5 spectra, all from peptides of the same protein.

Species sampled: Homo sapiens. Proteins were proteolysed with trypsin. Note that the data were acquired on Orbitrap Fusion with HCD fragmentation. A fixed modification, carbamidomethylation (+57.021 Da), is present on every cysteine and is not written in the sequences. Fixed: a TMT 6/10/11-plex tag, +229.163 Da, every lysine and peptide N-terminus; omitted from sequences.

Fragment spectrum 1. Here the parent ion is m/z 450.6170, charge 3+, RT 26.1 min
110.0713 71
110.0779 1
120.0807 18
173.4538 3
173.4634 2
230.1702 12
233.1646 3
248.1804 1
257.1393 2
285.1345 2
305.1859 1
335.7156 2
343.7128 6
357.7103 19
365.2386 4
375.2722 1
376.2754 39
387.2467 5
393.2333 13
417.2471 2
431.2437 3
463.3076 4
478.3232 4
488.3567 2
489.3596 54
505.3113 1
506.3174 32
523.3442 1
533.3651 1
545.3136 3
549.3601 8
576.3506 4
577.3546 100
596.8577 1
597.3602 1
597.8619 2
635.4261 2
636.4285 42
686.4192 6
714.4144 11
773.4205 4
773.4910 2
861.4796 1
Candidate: YLAHFLK
Assignment confidence: secure
Close rivals: none close
Fragment matches:
110.0713 71 Imm-H
110.0779 1 unassigned
120.0807 18 Imm-F
173.4538 3 unassigned
173.4634 2 unassigned
230.1702 12 intact tag
233.1646 3 unassigned
248.1804 1 unassigned
257.1393 2 internal HF-CO
285.1345 2 internal HF
305.1859 1 unassigned
335.7156 2 unassigned
343.7128 6 unassigned
357.7103 19 b4++
365.2386 4 a1
375.2722 1 unassigned
376.2754 39 y1
387.2467 5 y4++
393.2333 13 b1
417.2471 2 unassigned
431.2437 3 b5++
463.3076 4 unassigned
478.3232 4 a2
488.3567 2 unassigned
489.3596 54 y2
505.3113 1 unassigned
506.3174 32 b2
523.3442 1 unassigned
533.3651 1 unassigned
545.3136 3 unassigned
549.3601 8 a3
576.3506 4 unassigned
577.3546 100 b3
596.8577 1 unassigned
597.3602 1 unassigned
597.8619 2 unassigned
635.4261 2 unassigned
636.4285 42 y3
686.4192 6 a4
714.4144 11 b4
773.4205 4 unassigned
773.4910 2 y4
861.4796 1 b5

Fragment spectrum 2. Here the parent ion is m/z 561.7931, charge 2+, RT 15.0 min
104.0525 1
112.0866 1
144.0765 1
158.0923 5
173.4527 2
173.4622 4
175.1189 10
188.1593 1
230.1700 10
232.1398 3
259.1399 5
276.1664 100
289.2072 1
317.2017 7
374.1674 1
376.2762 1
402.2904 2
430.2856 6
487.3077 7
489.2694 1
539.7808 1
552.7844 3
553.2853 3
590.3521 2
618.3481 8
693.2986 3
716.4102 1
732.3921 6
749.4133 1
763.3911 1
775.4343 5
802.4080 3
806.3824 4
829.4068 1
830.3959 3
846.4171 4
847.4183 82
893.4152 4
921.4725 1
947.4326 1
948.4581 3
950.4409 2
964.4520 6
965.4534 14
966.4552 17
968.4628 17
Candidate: SLGMNDTR
Assignment confidence: secure
Close rivals: none close
Fragment matches:
104.0525 1 Imm-M
112.0866 1 Imm-R-NH3
144.0765 1 unassigned
158.0923 5 y1-NH3
173.4527 2 unassigned
173.4622 4 unassigned
175.1189 10 y1
188.1593 1 unassigned
230.1700 10 intact tag
232.1398 3 unassigned
259.1399 5 y2-NH3
276.1664 100 y2
289.2072 1 a1
317.2017 7 b1
374.1674 1 y3-NH3
376.2762 1 unassigned
402.2904 2 a2
430.2856 6 b2
487.3077 7 b3
489.2694 1 unassigned
539.7808 1 unassigned
552.7844 3 prec-H2O++
553.2853 3 prec-H2O++ iso1
590.3521 2 a4
618.3481 8 b4
693.2986 3 y6
716.4102 1 unassigned
732.3921 6 b5
749.4133 1 unassigned
763.3911 1 unassigned
775.4343 5 unassigned
802.4080 3 unassigned
806.3824 4 y7
829.4068 1 b6-H2O
830.3959 3 b6-NH3
846.4171 4 unassigned
847.4183 82 b6
893.4152 4 unassigned
921.4725 1 unassigned
947.4326 1 unassigned
948.4581 3 b7
950.4409 2 unassigned
964.4520 6 unassigned
965.4534 14 unassigned
966.4552 17 unassigned
968.4628 17 unassigned

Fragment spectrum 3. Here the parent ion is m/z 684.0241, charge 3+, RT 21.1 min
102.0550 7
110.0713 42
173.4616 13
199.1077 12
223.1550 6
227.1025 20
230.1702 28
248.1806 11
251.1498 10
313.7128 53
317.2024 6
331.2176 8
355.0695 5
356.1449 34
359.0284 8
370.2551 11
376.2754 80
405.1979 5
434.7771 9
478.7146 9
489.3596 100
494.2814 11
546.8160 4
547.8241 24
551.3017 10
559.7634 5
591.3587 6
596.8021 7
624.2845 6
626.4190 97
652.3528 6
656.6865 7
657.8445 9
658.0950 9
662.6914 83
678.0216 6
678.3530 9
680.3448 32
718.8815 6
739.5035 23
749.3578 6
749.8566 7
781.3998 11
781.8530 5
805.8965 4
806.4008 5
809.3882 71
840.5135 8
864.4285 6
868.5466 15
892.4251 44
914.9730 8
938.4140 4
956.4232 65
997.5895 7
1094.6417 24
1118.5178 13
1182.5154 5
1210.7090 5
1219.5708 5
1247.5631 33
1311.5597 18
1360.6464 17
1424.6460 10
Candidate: TYGEEM[Oxidation]PEEIHLK
Assignment confidence: secure
Close rivals: none close
Fragment matches:
102.0550 7 Imm-E
110.0713 42 Imm-H
173.4616 13 unassigned
199.1077 12 internal PE-CO
223.1550 6 internal IH-CO
227.1025 20 internal PE
230.1702 28 intact tag
248.1806 11 unassigned
251.1498 10 internal IH
313.7128 53 y3++
317.2024 6 unassigned
331.2176 8 b1
355.0695 5 unassigned
356.1449 34 internal PEE
359.0284 8 unassigned
370.2551 11 y4++
376.2754 80 y1
405.1979 5 unassigned
434.7771 9 y5++
478.7146 9 unassigned
489.3596 100 y2
494.2814 11 b2
546.8160 4 unassigned
547.8241 24 y7++
551.3017 10 b3
559.7634 5 unassigned
591.3587 6 unassigned
596.8021 7 unassigned
624.2845 6 unassigned
626.4190 97 y3
652.3528 6 a4
656.6865 7 unassigned
657.8445 9 unassigned
658.0950 9 unassigned
662.6914 83 prec-CH4SO+++
678.0216 6 prec-H2O+++
678.3530 9 prec-NH3+++
680.3448 32 b4
718.8815 6 unassigned
739.5035 23 y4
749.3578 6 unassigned
749.8566 7 unassigned
781.3998 11 unassigned
781.8530 5 unassigned
805.8965 4 unassigned
806.4008 5 unassigned
809.3882 71 b5
840.5135 8 unassigned
864.4285 6 unassigned
868.5466 15 y5
892.4251 44 b6-CH4SO
914.9730 8 unassigned
938.4140 4 b6-H2O
956.4232 65 b6
997.5895 7 y6
1094.6417 24 y7
1118.5178 13 b8-CH4SO
1182.5154 5 b8
1210.7090 5 unassigned
1219.5708 5 unassigned
1247.5631 33 b9-CH4SO
1311.5597 18 b9
1360.6464 17 b10-CH4SO
1424.6460 10 b10

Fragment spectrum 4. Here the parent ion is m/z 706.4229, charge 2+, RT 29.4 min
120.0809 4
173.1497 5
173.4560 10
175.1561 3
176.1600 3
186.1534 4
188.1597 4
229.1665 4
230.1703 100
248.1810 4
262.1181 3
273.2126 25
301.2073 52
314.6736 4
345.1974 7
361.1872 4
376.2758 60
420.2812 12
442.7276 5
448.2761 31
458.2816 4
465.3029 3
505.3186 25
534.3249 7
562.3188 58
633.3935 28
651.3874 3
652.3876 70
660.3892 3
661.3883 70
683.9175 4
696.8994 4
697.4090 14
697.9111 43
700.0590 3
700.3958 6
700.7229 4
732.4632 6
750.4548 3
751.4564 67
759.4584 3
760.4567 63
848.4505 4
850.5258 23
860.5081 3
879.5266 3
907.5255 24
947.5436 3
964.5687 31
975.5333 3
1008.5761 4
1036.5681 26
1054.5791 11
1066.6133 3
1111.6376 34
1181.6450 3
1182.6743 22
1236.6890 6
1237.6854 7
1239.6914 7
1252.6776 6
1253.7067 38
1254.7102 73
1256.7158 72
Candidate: AFNVVFEK
Assignment confidence: secure
Close rivals: none close
Fragment matches:
120.0809 4 Imm-F
173.1497 5 unassigned
173.4560 10 unassigned
175.1561 3 unassigned
176.1600 3 unassigned
186.1534 4 unassigned
188.1597 4 unassigned
229.1665 4 unassigned
230.1703 100 intact tag
248.1810 4 unassigned
262.1181 3 internal FN
273.2126 25 a1
301.2073 52 b1
314.6736 4 unassigned
345.1974 7 unassigned
361.1872 4 internal FNV
376.2758 60 y1
420.2812 12 a2
442.7276 5 unassigned
448.2761 31 b2
458.2816 4 unassigned
465.3029 3 unassigned
505.3186 25 y2
534.3249 7 a3
562.3188 58 b3
633.3935 28 a4
651.3874 3 unassigned
652.3876 70 y3
660.3892 3 unassigned
661.3883 70 b4
683.9175 4 unassigned
696.8994 4 unassigned
697.4090 14 unassigned
697.9111 43 prec-NH3++
700.0590 3 unassigned
700.3958 6 unassigned
700.7229 4 unassigned
732.4632 6 a5
750.4548 3 unassigned
751.4564 67 y4
759.4584 3 unassigned
760.4567 63 b5
848.4505 4 unassigned
850.5258 23 y5
860.5081 3 unassigned
879.5266 3 a6
907.5255 24 b6
947.5436 3 y6-NH3
964.5687 31 y6
975.5333 3 unassigned
1008.5761 4 a7
1036.5681 26 b7
1054.5791 11 unassigned
1066.6133 3 unassigned
1111.6376 34 y7
1181.6450 3 unassigned
1182.6743 22 unassigned
1236.6890 6 unassigned
1237.6854 7 unassigned
1239.6914 7 unassigned
1252.6776 6 unassigned
1253.7067 38 unassigned
1254.7102 73 unassigned
1256.7158 72 unassigned

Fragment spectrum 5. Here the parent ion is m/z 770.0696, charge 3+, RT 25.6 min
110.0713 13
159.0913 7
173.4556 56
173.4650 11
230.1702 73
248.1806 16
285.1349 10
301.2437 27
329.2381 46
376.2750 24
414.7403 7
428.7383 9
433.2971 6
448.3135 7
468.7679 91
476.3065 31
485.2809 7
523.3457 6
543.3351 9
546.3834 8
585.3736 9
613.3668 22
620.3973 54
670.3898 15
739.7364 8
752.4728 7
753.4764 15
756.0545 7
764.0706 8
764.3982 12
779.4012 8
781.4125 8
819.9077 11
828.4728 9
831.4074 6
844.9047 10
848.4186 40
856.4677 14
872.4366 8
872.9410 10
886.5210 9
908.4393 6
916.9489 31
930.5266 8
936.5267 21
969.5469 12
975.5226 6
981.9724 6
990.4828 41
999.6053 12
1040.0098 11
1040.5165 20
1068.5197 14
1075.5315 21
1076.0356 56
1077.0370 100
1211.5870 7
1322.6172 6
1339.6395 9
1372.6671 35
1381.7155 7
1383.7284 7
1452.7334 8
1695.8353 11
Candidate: VFHGWLQCDCRPFK
Assignment confidence: secure
Close rivals: none close
Fragment matches:
110.0713 13 Imm-H
159.0913 7 Imm-W
173.4556 56 unassigned
173.4650 11 unassigned
230.1702 73 intact tag
248.1806 16 unassigned
285.1349 10 internal FH
301.2437 27 a1
329.2381 46 b1
376.2750 24 y1
414.7403 7 unassigned
428.7383 9 b5++
433.2971 6 unassigned
448.3135 7 a2
468.7679 91 y5++
476.3065 31 b2
485.2809 7 b6++
523.3457 6 y2
543.3351 9 unassigned
546.3834 8 unassigned
585.3736 9 a3
613.3668 22 b3
620.3973 54 y3
670.3898 15 b4
739.7364 8 unassigned
752.4728 7 unassigned
753.4764 15 unassigned
756.0545 7 unassigned
764.0706 8 prec-H2O+++
764.3982 12 prec-NH3+++
779.4012 8 unassigned
781.4125 8 unassigned
819.9077 11 y10++
828.4728 9 a5
831.4074 6 unassigned
844.9047 10 b11++
848.4186 40 y11++
856.4677 14 b5
872.4366 8 unassigned
872.9410 10 unassigned
886.5210 9 unassigned
908.4393 6 y12-NH3++
916.9489 31 y12++
930.5266 8 unassigned
936.5267 21 y5
969.5469 12 b6
975.5226 6 unassigned
981.9724 6 y13-NH3++
990.4828 41 y13++
999.6053 12 unassigned
1040.0098 11 unassigned
1040.5165 20 unassigned
1068.5197 14 unassigned
1075.5315 21 unassigned
1076.0356 56 unassigned
1077.0370 100 unassigned
1211.5870 7 y7
1322.6172 6 y8-NH3
1339.6395 9 y8
1372.6671 35 b9
1381.7155 7 unassigned
1383.7284 7 unassigned
1452.7334 8 y9
1695.8353 11 y11

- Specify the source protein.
  Dynein axonemal heavy chain 17 (DNAH17, Q9UFH2).